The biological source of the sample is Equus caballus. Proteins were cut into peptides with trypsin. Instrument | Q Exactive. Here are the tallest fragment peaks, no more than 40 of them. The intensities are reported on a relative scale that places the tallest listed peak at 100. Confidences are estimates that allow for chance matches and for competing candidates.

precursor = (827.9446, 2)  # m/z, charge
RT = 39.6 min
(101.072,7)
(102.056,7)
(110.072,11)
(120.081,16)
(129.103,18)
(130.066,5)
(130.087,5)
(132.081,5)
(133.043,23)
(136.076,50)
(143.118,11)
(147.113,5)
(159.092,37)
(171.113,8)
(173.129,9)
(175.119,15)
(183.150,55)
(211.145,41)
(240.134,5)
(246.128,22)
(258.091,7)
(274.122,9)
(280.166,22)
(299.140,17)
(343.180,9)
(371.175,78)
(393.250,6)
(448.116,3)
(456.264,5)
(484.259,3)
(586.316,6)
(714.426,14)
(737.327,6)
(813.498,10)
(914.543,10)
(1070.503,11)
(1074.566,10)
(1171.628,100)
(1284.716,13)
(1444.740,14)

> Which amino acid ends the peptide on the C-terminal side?
That is arginine (R).

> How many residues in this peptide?
15 residues in total.

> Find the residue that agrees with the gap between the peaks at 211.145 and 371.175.
gap=160.030; residue=cysteine (C) with carbamidomethylation; residue mass=160.031

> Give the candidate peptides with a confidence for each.
PIC(+57.02)LPC(+57.02)TVGANLALR
Reliability: 0.99

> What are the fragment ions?
175.119 y1, 714.426 y7, 813.498 y8, 914.543 y9, 1074.566 y10, 1171.628 y11, 586.316 y11^2+, 1284.716 y12, 1444.740 y13, 211.145 b2, 371.175 b3, 484.259 b4, 183.150 a2, 343.180 a3, 456.264 a4, 246.128 internal IC(+57.02)-CO, 258.091 internal PC(+57.02), 274.122 internal IC(+57.02), 133.043 immonium C(cam)

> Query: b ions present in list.
b2, b3 and b4.

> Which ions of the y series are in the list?
y1, y7, y8, y9, y10, y11, y12 and y13.

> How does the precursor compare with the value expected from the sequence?
The mass error is +3.1 ppm, as the calculated m/z is 827.9420.